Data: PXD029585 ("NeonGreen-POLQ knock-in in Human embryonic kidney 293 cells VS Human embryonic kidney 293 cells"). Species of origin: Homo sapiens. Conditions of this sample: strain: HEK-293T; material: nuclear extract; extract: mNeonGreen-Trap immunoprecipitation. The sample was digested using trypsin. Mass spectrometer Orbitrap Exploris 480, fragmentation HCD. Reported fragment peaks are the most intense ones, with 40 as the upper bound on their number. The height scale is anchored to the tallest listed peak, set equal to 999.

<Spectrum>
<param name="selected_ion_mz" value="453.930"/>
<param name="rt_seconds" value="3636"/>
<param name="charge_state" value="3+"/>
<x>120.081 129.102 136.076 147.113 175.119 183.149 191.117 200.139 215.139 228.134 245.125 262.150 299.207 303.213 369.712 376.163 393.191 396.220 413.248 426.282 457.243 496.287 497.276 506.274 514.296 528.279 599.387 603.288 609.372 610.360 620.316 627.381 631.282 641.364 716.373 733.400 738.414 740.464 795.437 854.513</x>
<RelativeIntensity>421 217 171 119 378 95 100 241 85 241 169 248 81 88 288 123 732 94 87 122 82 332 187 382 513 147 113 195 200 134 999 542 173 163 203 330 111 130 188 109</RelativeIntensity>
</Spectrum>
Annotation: 175.119 [y1]; 200.139 [IN-CO internal]; 215.139 [TL internal]; 228.134 [IN internal]; 245.125 [y2-NH3]; 262.150 [y2]; 299.207 [b3]; 376.163 [y3-NH3]; 393.191 [y3]; 396.220 [b4-NH3]; 413.248 [b4]; 496.287 [b5-H2O]; 506.274 [y4]; 514.296 [b5]; 599.387 [a6]; 603.288 [y5-NH3]; 609.372 [b6-H2O]; 610.360 [b6-NH3]; 620.316 [y5]; 627.381 [b6]; 716.373 [y6-NH3]; 733.400 [y6]; 740.464 [b7]; 854.513 [b8]
Best match: KGINTLINIMSR (firm)
PTMs: none; Molecular formula: C58H106N18O17S; Calculated mass: 1358.7704 Da; Explained intensity: 71%; Cleavages seen: 9 of 11; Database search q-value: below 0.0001; Protein's organism: Homo sapiens; Order not shown by the fragments: K1-I3
Probably co-isolated: LGPLAFYK (2+), giving 147.113 [y1]; 457.243 [y3]; 528.279 [y4]; 641.364 [y5]; 738.414 [y6]; 795.437 [y7]